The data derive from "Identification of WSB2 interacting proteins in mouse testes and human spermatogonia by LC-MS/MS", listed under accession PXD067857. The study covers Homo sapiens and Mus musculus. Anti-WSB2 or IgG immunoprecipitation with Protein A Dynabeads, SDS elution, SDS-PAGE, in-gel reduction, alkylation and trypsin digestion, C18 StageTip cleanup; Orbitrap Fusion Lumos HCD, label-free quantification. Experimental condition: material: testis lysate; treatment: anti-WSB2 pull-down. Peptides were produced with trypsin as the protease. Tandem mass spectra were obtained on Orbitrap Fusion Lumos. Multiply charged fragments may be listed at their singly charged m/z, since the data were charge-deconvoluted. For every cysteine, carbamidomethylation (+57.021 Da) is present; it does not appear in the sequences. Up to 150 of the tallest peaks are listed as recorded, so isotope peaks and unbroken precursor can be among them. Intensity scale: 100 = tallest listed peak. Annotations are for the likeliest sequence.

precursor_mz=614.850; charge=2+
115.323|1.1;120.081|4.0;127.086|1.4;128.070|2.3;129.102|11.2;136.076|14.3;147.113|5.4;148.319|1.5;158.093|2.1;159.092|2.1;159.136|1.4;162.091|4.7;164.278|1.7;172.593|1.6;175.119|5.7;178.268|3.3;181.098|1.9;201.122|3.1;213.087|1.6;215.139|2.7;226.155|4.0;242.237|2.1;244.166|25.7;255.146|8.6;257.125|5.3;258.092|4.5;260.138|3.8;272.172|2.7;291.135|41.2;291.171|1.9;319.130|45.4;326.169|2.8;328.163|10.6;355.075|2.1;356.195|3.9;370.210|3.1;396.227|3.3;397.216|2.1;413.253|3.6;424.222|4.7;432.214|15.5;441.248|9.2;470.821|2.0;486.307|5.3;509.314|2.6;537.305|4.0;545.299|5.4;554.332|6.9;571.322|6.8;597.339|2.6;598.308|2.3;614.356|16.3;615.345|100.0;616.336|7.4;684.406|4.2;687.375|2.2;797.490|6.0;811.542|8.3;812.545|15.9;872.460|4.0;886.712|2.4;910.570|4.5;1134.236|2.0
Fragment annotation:
mz,ion
147.113,y1 +K
244.166,y2 +P
684.406,y7
797.490,y8 +L
910.570,y9 +I
319.130,b2 +(+26.02)-YE
432.214,b3 +I
545.299,b4 +L
687.375,b6 +AA
872.460,b8 +NA
129.102,y1-18
226.155,y2-18
162.091,a1
291.135,a2
257.125,internal AAN
328.163,internal AANA
370.210,internal LAAN
396.227,internal NAIP
136.076,Y immonium
Top hit: (+26.02)-YEILAANAIPK (prob. 85%)
PTMs: an acetaldehyde adduct on the N-terminus; Monoisotopic mass: 1227.6863 Da; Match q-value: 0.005; Precursor neutral mass: 1227.685 Da; Residues the ladder does not order: Y1-E2, N7-A8